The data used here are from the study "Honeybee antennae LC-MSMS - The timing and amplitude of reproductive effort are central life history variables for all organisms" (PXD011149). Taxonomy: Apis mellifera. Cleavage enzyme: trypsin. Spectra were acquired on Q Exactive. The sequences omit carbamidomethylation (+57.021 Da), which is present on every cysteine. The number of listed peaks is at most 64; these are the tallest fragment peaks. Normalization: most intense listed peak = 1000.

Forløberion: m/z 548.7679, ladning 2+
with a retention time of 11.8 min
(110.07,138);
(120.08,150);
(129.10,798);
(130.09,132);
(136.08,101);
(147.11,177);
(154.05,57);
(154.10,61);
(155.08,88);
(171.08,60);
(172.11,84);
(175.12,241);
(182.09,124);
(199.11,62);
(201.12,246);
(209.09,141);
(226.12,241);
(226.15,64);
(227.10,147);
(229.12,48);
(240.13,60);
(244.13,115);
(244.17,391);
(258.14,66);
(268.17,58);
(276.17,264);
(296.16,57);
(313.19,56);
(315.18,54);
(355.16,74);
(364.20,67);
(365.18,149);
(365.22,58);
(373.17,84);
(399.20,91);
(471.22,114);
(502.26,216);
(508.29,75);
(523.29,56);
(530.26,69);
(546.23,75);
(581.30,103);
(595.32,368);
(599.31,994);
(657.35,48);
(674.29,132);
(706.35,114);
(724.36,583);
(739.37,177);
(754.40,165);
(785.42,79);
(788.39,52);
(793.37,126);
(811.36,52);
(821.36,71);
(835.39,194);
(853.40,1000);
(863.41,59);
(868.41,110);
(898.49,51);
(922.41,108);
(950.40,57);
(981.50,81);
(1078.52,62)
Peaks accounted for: y1 = 175.12, y2 = 276.17, y6 = 739.37, y7 = 868.41, y8 = 981.50, b2 = 229.12, b6 = 706.35, b7 = 821.36, b8 = 922.41, y4-17 = 502.26, a2 = 201.12, Imm-Y = 136.08
Candidates, best first: {"DLEGYKDTR": 0.99}
Theoretical neutral mass: 1095.5197 Da | Precursor error: +1.5 ppm | Protein match: N-alpha-acetyltransferase 15, NatA auxiliary subunit (LOC411163, A0A7M7R4W1)